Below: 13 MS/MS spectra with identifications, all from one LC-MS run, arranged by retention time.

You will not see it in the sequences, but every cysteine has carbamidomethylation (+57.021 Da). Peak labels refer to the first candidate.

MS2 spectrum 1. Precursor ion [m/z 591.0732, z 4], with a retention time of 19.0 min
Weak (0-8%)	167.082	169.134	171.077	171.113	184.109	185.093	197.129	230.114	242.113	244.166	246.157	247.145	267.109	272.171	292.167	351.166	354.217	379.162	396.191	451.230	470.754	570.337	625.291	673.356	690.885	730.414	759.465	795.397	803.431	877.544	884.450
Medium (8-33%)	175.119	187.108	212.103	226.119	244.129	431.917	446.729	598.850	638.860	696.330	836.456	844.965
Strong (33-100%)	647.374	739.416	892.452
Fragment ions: 167.082 = internal-PS-H2O | 171.113 = internal-GI | 175.119 = y1+ | 184.109 = internal-PN-CO | 185.093 = internal-PS | 187.108 = b2+ | 212.103 = internal-PN | 226.119 = b3-H2O+ | 242.113 = internal-SPG | 244.129 = b3+ | 354.217 = internal-PQK | 396.191 = internal-PNPS | 431.917 = y12+++ | 570.337 = y10++ | 598.850 = y11++ | 638.860 = y12-NH3++ | 647.374 = y12++ | 673.356 = b8+ | 690.885 = y13++ | 730.414 = y14-H2O++ | 739.416 = y14++ | 836.456 = y16-NH3++ | 844.965 = y16++ | 877.544 = y7-NH3+ | 884.450 = b10+
Interpretation: SVGASTGIPNPSPGSSAPQKPLRR (probable, 90%)
Mods: none
Molecular formula: C100H169N33O33
Calculated monoisotopic mass: 2360.2561 Da
Precursor mass error: +3.2 ppm
Bond coverage: 9 of 23
From protein: NHS-like protein 3 (Nhsl3, A2A7S8)

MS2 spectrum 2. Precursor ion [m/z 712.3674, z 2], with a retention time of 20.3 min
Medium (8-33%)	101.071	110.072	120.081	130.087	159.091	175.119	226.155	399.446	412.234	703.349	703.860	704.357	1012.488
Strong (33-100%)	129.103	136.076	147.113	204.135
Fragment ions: 129.103 = y1-H2O+ | 130.087 = y1-NH3+ | 136.076 = imm Y | 147.113 = y1+ | 159.091 = imm W | 204.135 = y2+ | 226.155 = b2+ | 412.234 = b3+ | 1012.488 = y10+
Interpretation: KPWTAVDTSAYGK (probable, 90%)
Mods: none
Molecular formula: C65H98N16O20
Calculated monoisotopic mass: 1422.7143 Da
Precursor mass error: +4.2 ppm
Bond coverage: 4 of 12
From protein: Cation-independent mannose-6-phosphate receptor (Igf2r, Q07113)

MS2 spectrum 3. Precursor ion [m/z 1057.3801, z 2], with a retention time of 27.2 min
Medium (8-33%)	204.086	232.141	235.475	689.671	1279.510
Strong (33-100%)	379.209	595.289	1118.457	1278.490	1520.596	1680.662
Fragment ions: 232.141 = y2+ | 379.209 = y3+ | 595.289 = y5+ | 1118.457 = y9+ | 1278.490 = y10+ | 1520.596 = y12+
Interpretation: GECSCNQCSCFESEFGR (probable, 90%)
Mods: only the fixed ones
Molecular formula: C81H120N26O33S4
Calculated monoisotopic mass: 2112.7394 Da
Precursor mass error: +3.0 ppm
Bond coverage: 6 of 16
From protein: Integrin beta-5 (Itgb5, O70309)

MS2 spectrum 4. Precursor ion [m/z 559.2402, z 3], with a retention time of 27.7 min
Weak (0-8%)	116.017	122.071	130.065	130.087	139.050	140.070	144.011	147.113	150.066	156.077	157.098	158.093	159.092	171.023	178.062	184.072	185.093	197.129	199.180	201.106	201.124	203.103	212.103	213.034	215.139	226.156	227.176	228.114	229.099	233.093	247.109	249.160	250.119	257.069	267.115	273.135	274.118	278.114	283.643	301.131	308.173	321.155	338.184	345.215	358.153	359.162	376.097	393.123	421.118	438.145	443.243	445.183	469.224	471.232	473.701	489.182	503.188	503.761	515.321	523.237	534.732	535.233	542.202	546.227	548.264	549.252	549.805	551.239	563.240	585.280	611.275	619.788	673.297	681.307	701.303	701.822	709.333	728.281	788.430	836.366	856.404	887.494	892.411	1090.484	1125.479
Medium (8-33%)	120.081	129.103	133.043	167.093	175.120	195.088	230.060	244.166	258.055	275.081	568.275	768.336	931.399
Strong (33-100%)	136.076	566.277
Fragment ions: 133.043 = a1+ | 136.076 = imm Y | 158.093 = y1-NH3+ | 167.093 = internal-GH-CO | 175.120 = y1+ | 195.088 = internal-GH | 201.106 = internal-PM-CO | 229.099 = internal-PM | 250.119 = internal-NY-CO | 257.069 = b2-H2O+ | 258.055 = b2-NH3+ | 273.135 = internal-HY-CO | 275.081 = b2+ | 278.114 = internal-NY | 283.643 = y4++ | 301.131 = internal-HY | 308.173 = internal-LGH | 321.155 = y2-NH3+ | 338.184 = y2+ | 358.153 = internal-GHY | 421.118 = b3-NH3+ | 438.145 = b3+ | 445.183 = internal-GHYS | 469.224 = y3+ | 471.232 = internal-YLGH | 503.188 = internal-HYSD | 534.732 = y8++ | 535.233 = y8++ M+1 | 548.264 = y4-H2O+ | 549.252 = y4-NH3+ | 563.240 = y9++ | 566.277 = y4+ | 611.275 = y10-NH3++ | 619.788 = y10++ | 681.307 = y5+ | 728.281 = b6-NH3+ | 768.336 = y6+ | 931.399 = y7+ | 1125.479 = y9+
Interpretation: CNYLGHYSDPMYR (confident, 99%)
Mods: only the fixed ones
Molecular formula: C73H102N20O22S2
Calculated monoisotopic mass: 1674.6919 Da
Precursor mass error: +4.1 ppm
Bond coverage: 11 of 12
From protein: Thrombospondin-1 (Thbs1, P35441)

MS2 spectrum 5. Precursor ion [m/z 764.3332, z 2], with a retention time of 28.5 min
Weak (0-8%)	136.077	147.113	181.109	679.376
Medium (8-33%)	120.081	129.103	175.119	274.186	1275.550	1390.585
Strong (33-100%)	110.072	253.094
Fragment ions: 110.072 = imm H | 136.077 = imm Y | 175.119 = y1+ | 253.094 = b2+ | 274.186 = y2+ | 679.376 = y5+ | 1275.550 = y10+ | 1390.585 = y11+
Interpretation: HDSCAYDYLEVR (probable, 90%)
Mods: only the fixed ones
Molecular formula: C65H94N18O23S
Calculated monoisotopic mass: 1526.6460 Da
Precursor mass error: +3.8 ppm
Bond coverage: 5 of 11
From protein: Bone morphogenetic protein 1 (Bmp1, P98063)

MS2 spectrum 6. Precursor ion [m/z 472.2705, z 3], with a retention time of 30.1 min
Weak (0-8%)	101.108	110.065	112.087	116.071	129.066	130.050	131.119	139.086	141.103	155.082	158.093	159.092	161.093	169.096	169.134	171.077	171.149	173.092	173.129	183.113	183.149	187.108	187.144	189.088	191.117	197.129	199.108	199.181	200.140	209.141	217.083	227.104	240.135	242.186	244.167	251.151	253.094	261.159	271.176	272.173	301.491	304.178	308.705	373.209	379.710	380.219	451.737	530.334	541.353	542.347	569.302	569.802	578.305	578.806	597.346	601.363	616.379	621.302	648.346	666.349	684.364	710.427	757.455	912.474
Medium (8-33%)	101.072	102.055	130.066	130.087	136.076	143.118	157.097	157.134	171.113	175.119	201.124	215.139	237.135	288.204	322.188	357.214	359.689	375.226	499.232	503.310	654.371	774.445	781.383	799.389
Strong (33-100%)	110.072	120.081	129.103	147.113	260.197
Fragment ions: 101.108 = imm K | 102.055 = a1+ | 112.087 = imm R-NH3 | 129.103 = y1-H2O+ | 130.087 = y1-NH3+ | 147.113 = y1+ | 191.117 = b3-H2O++ | 215.139 = a2+ | 242.186 = y2-H2O+ | 260.197 = y2+ | 308.705 = y5++ | 357.214 = y3-H2O+ | 375.226 = y3+ | 503.310 = y4+ | 569.302 = b10-H2O++ | 569.802 = b10-H2O++ M+1 | 578.305 = b10++ | 666.349 = b6-H2O+ | 684.364 = b6+ | 781.383 = b7-H2O+ | 799.389 = b7+ | 912.474 = b8+
Interpretation: ELRGLDDIKDLK (confident, 99%)
Mods: none
Molecular formula: C61H107N17O21
Calculated monoisotopic mass: 1413.7827 Da
Precursor mass error: +4.9 ppm
Bond coverage: 6 of 11
From protein: Putative helicase MOV-10 (Mov10, P23249)

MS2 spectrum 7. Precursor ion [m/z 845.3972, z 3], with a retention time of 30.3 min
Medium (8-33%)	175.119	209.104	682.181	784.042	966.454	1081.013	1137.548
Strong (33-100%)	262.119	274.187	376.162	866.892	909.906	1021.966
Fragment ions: 175.119 = y1+ | 262.119 = b2+ | 274.187 = y2+ | 376.162 = b3+ | 909.906 = y15++ | 966.454 = y16++ | 1021.966 = y17-NH3++
Interpretation: FNNVQLSPVDEDREETEEEVR (probable, 90%)
Mods: none
Molecular formula: C105H164N30O43
Calculated monoisotopic mass: 2533.1569 Da
Precursor mass error: +5.1 ppm
Bond coverage: 6 of 20
From protein: Isoform 3 of H(+)/Cl(-) exchange transporter 3 (Clcn3, P51791-3)

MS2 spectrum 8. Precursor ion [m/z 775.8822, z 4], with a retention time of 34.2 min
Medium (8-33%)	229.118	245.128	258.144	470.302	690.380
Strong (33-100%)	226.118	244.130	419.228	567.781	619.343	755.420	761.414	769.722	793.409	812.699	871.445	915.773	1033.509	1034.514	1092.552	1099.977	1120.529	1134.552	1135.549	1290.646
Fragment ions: 229.118 = b2+ | 258.144 = y2-NH3+ | 419.228 = y4+ | 470.302 = b4+ | 619.343 = y6+ | 690.380 = y7+ | 761.414 = y8+ | 1099.977 = y20++ | 1120.529 = y11+
Interpretation: LDKLPVHVYEVDEEADKDEDAASLGSQK (probable, 90%)
Mods: none
Molecular formula: C133H210N34O51
Calculated monoisotopic mass: 3099.4884 Da
Precursor mass error: +3.6 ppm
Bond coverage: 8 of 27
From protein: Dedicator of cytokinesis protein 9 (Dock9, Q8BIK4)

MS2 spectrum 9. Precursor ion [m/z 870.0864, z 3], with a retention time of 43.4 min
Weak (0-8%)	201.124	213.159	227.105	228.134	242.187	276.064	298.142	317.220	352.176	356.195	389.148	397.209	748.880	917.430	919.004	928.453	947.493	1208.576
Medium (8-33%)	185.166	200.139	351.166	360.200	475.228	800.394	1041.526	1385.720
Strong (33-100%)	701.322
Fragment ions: 185.166 = a2+ | 200.139 = internal-QV-CO | 213.159 = b2+ | 227.105 = internal-PE | 228.134 = internal-QV | 276.064 = internal-DC | 351.166 = y6++ | 360.200 = y3+ | 389.148 = internal-IDC | 475.228 = y4+ | 701.322 = y6+ | 800.394 = y7+ | 928.453 = y8+ | 1041.526 = y9+ | 1208.576 = b21-H2O++
Interpretation: VIDCLYTCKEGLDLQVPEDANR (probable, 90%)
Mods: only the fixed ones
Molecular formula: C110H178N30O39S2
Calculated monoisotopic mass: 2607.2309 Da
Precursor mass error: +2.5 ppm
Bond coverage: 7 of 21
From protein: Calsyntenin-1 (Clstn1, Q9EPL2)

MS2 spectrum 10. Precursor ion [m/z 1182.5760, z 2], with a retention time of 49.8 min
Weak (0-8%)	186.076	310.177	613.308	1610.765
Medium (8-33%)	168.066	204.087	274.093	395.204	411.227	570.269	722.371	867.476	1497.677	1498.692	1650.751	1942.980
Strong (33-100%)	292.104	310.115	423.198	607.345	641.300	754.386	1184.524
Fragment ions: 292.104 = b3-H2O+ | 310.115 = b3+ | 310.177 = y2+ | 395.204 = a4+ | 411.227 = y3+ | 423.198 = b4+ | 570.269 = b5+ | 607.345 = y5+ | 613.308 = a6+ | 641.300 = b6+ | 722.371 = y6+ | 754.386 = b7+ | 867.476 = b8+ | 1497.677 = y13+ | 1498.692 = y13+ M+1 | 1610.765 = y14+
Interpretation: GDHLFALLSSETQQDDPVTYK (confident, 99%)
Mods: none
Molecular formula: C104H158N26O37
Calculated monoisotopic mass: 2363.1281 Da
Precursor mass error: +3.9 ppm
Bond coverage: 10 of 20
From protein: Putative helicase MOV-10 (Mov10, P23249)

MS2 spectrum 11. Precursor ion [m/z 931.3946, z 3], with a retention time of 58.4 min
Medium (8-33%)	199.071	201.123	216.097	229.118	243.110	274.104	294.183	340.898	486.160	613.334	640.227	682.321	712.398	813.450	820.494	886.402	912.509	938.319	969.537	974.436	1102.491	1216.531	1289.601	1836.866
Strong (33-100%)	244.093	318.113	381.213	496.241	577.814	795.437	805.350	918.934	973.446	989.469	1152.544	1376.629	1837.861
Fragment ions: 274.104 = internal-DGT | 294.183 = y2+ | 318.113 = b3+ | 381.213 = y3+ | 496.241 = y4+ | 682.321 = y5+ | 886.402 = y7+ | 1102.491 = y9+ | 1216.531 = y10+
Interpretation: ADMANEDLLSDGTNENESGFWDSFK (probable, 90%)
Mods: none
Molecular formula: C118H170N30O47S
Calculated monoisotopic mass: 2791.1555 Da
Precursor mass error: +2.3 ppm
Bond coverage: 8 of 24
From protein: UDP-glucose:glycoprotein glucosyltransferase 1 (Uggt1, Q6P5E4)

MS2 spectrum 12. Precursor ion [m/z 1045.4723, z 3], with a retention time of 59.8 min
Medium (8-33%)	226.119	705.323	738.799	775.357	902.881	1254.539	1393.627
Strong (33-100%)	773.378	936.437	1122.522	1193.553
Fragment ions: 226.119 = b2-H2O+ | 705.323 = b7+ | 773.378 = y5+ | 936.437 = y6+ | 1122.522 = y7+ | 1193.553 = y8+ | 1254.539 = b12+ | 1393.627 = y10+
Interpretation: KDVSGAM(+15.99)PDSYSPQYVEAAWYPWWER (probable, 90%)
Mods: oxidation on M7
Molecular formula: C145H196N34O43S
Calculated monoisotopic mass: 3133.3916 Da
Precursor mass error: +1.1 ppm
Bond coverage: 7 of 25
From protein: Valine--tRNA ligase (Vars1, Q9Z1Q9)

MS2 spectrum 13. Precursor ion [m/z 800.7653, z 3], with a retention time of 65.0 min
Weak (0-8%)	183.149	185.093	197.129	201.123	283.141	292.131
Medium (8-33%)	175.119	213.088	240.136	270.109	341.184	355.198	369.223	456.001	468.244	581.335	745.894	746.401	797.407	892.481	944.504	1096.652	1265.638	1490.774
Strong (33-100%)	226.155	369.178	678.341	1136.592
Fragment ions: 175.119 = y1+ | 183.149 = a2+ | 185.093 = internal-PD-CO | 201.123 = internal-VT | 213.088 = internal-PD | 226.155 = internal-PK | 270.109 = internal-PDG | 341.184 = internal-DPK | 355.198 = internal-PKE | 369.178 = internal-PDGV | 468.244 = internal-PDGVV | 581.335 = b6+ | 678.341 = y5+ | 745.894 = y12++ | 746.401 = b14-NH3++ | 892.481 = y7+ | 1136.592 = y9+ | 1265.638 = y10+ | 1490.774 = y12+
Interpretation: IPDGVVTLDPKEPFTISVWMR (probable, 90%)
Mods: none
Molecular formula: C111H174N26O31S
Calculated monoisotopic mass: 2399.2559 Da
Precursor mass error: +7.6 ppm
Bond coverage: 7 of 20
From protein: Calsyntenin-1 (Clstn1, Q9EPL2)

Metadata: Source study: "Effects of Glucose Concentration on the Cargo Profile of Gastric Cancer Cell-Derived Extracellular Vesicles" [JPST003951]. The biological source of the sample is Mus musculus. The study asks how glucose availability shapes the cargo of extracellular vesicles released by gastric cancer cells. GAN-KP mouse gastric cancer cells were cultured in normal glucose, high glucose or long-term high glucose (a model of chronic diabetes), and EVs from the conditioned media were profiled by proteomics and transcriptomics. EVs isolated from conditioned media of GAN-KP cells; proteins analysed by LC-MS/MS on a Q Exactive and searched against SwissProt Mus musculus. Protein digestion was performed with trypsin. Tandem mass spectra were obtained on Q Exactive.